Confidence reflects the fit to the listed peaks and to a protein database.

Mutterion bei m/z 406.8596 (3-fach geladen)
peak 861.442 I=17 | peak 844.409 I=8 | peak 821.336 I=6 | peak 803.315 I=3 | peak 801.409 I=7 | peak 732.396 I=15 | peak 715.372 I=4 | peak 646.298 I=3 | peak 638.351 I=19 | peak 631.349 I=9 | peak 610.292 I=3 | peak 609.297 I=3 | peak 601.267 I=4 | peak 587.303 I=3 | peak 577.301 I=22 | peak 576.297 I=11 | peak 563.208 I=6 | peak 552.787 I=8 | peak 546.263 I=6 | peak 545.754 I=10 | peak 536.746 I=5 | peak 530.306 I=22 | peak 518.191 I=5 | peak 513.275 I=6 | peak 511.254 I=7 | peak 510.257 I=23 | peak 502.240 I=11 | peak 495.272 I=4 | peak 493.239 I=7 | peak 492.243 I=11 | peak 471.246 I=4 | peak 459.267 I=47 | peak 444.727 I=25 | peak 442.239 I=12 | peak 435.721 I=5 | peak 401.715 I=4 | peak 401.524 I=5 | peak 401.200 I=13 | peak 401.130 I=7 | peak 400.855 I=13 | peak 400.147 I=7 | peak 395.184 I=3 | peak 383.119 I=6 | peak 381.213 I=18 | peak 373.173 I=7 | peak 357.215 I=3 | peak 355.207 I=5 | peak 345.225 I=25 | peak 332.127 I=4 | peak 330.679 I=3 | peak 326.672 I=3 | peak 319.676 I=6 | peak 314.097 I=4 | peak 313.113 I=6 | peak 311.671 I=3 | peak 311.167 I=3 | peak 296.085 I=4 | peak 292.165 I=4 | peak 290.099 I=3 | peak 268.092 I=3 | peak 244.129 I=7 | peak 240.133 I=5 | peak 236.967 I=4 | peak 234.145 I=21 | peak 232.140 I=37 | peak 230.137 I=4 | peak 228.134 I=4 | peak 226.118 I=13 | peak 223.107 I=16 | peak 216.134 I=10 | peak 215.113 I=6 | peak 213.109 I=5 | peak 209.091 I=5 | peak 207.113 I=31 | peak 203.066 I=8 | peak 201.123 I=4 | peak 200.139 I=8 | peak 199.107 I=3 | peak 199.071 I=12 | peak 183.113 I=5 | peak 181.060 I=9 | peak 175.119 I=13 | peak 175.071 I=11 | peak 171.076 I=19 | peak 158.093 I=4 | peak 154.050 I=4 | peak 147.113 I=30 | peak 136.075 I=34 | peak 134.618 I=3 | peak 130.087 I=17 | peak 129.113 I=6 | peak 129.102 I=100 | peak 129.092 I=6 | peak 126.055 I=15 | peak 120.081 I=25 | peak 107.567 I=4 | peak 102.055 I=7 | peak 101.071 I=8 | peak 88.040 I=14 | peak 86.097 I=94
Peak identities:
- 147.113: y1+ +K
- 234.145: y2+ +S
- 381.213: y3+ +F
- 510.257: y4+ +E
- 638.351: y5+ +K
- 319.676: y5++
- 801.409: y6+ +Y
- 444.727: y7++ +S
- 502.240: y8++ +D
- 545.754: y9++ +S
- 129.102: y1-H2O+
- 130.087: y1-NH3+
- 216.134: y2-H2O+
- 492.243: y4-H2O+
- 311.167: y5-NH3++
- 435.721: y7-H2O++
- 536.746: y9-H2O++
- 199.071: b2-NH3+
- 313.113: b3-H2O+
- 314.097: b3-NH3+
- 400.147: b4-H2O+
- 401.130: b4-NH3+
- 563.208: b5-H2O+
- 821.336: b7-NH3+
- 101.071: a1+
- 400.855: p-H2O+++
- 290.099: int. SDS
- 88.040: D immonium
- 102.055: E immonium
- 120.081: F immonium
- 136.075: Y immonium
ID: QSDSYKEFSK, probability 99%
Modified residues: none
Chemical formula: C53H79N13O20
Precursor mass error: +0.4 ppm
Taxon: Bacillus atrophaeus
Probable co-eluting peptide: IDKETTANIGR/3 at m/z 406.55, with y1+ 175.119, y2+ 232.140, y3+ 345.225, b3+ 357.215, y4+ 459.267, y5+ 530.306, b5+ 587.303, y6+ 631.349, y7+ 732.396, y8+ 861.442

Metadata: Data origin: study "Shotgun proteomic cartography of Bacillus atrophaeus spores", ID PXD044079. Sample organism: Bacillus atrophaeus ATCC 9372. The sample: strain: ATCC 9372; material: spores; extract: SDS-PAGE single band, trypsin digest. Proteins were subjected to digestion with trypsin. Acquisition instrument: Q Exactive HF.